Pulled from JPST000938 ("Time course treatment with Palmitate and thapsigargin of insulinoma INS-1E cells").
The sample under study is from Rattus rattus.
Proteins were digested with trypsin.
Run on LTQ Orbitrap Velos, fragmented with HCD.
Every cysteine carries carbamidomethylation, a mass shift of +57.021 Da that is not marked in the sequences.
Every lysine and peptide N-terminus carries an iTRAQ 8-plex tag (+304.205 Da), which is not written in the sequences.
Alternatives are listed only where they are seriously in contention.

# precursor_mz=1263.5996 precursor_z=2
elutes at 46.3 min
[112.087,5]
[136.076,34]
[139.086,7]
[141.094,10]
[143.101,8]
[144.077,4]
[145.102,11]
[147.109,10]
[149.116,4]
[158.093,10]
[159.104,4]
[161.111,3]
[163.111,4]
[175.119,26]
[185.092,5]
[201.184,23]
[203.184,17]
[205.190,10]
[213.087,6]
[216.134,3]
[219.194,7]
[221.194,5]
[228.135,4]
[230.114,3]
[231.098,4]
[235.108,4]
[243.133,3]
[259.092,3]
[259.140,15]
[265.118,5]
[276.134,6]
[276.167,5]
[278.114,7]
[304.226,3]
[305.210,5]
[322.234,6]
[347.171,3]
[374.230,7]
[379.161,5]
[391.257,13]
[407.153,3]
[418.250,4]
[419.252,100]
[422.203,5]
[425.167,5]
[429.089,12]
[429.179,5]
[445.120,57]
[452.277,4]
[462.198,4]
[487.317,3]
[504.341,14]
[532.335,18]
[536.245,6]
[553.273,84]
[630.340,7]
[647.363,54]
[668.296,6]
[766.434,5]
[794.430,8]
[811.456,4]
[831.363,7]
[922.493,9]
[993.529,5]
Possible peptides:
1. NLDFQALEETTEYDGGYTR [99%]
Mods: only the fixed ones
Calculated mass: 2525.1865 Da
Precursor error: -0.7 ppm
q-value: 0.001
Precursor neutral mass: 2525.185 Da
Residues the ladder does not order: L7-E12, G15-Y17
Peak identities: 112.087 -> immonium R-17; 136.076 -> immonium Y; 158.093 -> y1-17; 175.119 -> y1; 213.087 -> internal ET-18; 231.098 -> internal ET; 243.133 -> internal LE; 259.092 -> internal EE; 259.140 -> y2-17; 265.118 -> internal YT; 276.134 -> internal FQ; 276.167 -> y2; 278.114 -> internal GGY; 305.210 -> cleaved tag; 347.171 -> internal FQA; 379.161 -> internal GGYT; 391.257 -> a1; 419.252 -> b1; 422.203 -> y3-17; 462.198 -> internal DFQA; 504.341 -> a2; 532.335 -> b2; 536.245 -> y5-17; 553.273 -> y5; 630.340 -> b3-17; 647.363 -> b3; 668.296 -> y6; 766.434 -> a4; 794.430 -> b4; 831.363 -> y7; 922.493 -> b5; 993.529 -> b6